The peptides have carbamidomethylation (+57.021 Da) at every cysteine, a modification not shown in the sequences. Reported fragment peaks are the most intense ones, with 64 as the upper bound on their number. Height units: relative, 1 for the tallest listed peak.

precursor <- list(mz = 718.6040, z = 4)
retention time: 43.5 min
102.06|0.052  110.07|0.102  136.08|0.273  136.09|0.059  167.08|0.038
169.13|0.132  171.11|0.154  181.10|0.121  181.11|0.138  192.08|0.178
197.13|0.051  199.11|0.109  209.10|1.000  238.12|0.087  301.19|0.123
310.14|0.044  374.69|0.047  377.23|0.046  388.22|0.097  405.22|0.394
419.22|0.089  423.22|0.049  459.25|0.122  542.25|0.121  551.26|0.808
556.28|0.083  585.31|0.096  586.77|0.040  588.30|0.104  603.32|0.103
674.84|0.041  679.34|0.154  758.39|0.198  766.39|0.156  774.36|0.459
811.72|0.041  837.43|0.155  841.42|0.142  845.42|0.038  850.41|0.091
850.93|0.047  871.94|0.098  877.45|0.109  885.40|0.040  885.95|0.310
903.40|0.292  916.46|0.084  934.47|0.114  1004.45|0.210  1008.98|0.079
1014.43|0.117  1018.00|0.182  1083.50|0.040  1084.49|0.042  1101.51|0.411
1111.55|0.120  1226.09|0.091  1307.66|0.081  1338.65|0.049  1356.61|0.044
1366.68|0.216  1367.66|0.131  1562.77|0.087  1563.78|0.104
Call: AHPVPTYAPARQPEPSAPTEGEEASGPK (very strong, 99%)
PTMs: none
Chemical formula: C125H191N35O43
Calculated monoisotopic mass: 2870.3835 Da
Error: +1.2 ppm
Explained intensity: 78%
Measured neutral mass: 2870.387 Da
Residues the ladder does not order: A1-H2, P3-V4, P5-T6, A10-E14, P15-S16, G21-E22, G26-K28
Peak annotations:
102.06|0.052[imm(E)]  110.07|0.102[imm(H)]  136.08|0.273[imm(Y)]  136.09|0.059[unassigned]  167.08|0.038[unassigned]
169.13|0.132[internal-PV-28]  171.11|0.154[internal-PT-28]  181.10|0.121[internal-PT-18]  181.11|0.138[a2]  192.08|0.178[unassigned]
197.13|0.051[internal-PV]  199.11|0.109[internal-PT]  209.10|1.000[b2]  238.12|0.087[unassigned]  301.19|0.123[y3]
310.14|0.044[unassigned]  374.69|0.047[b7-18^2]  377.23|0.046[a4]  388.22|0.097[y4]  405.22|0.394[b4]
419.22|0.089[b8^2]  423.22|0.049[unassigned]  459.25|0.122[y5]  542.25|0.121[y11-18^2]  551.26|0.808[y11^2]
556.28|0.083[unassigned]  585.31|0.096[b6-18]  586.77|0.040[y12^2]  588.30|0.104[y6]  603.32|0.103[b6]
674.84|0.041[unassigned]  679.34|0.154[unassigned]  758.39|0.198[b14^2]  766.39|0.156[b7]  774.36|0.459[y8]
811.72|0.041[unassigned]  837.43|0.155[b8]  841.42|0.142[b16-18^2]  845.42|0.038[unassigned]  850.41|0.091[unassigned]
850.93|0.047[unassigned]  871.94|0.098[unassigned]  877.45|0.109[b17-17^2]  885.40|0.040[y9-18]  885.95|0.310[b17^2]
903.40|0.292[y9]  916.46|0.084[b9-18]  934.47|0.114[b9]  1004.45|0.210[y10]  1008.98|0.079[y20-18^2]
1014.43|0.117[unassigned]  1018.00|0.182[y20^2]  1083.50|0.040[y11-18]  1084.49|0.042[y11-17]  1101.51|0.411[y11]
1111.55|0.120[unassigned]  1226.09|0.091[unassigned]  1307.66|0.081[unassigned]  1338.65|0.049[unassigned]  1356.61|0.044[y14]
1366.68|0.216[unassigned]  1367.66|0.131[unassigned]  1562.77|0.087[unassigned]  1563.78|0.104[unassigned]

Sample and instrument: Source organism: Homo sapiens. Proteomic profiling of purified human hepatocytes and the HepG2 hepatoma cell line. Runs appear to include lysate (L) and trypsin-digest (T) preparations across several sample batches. Sample conditions: method: Q Exactive, LC-MS/MS. These are HCD spectra.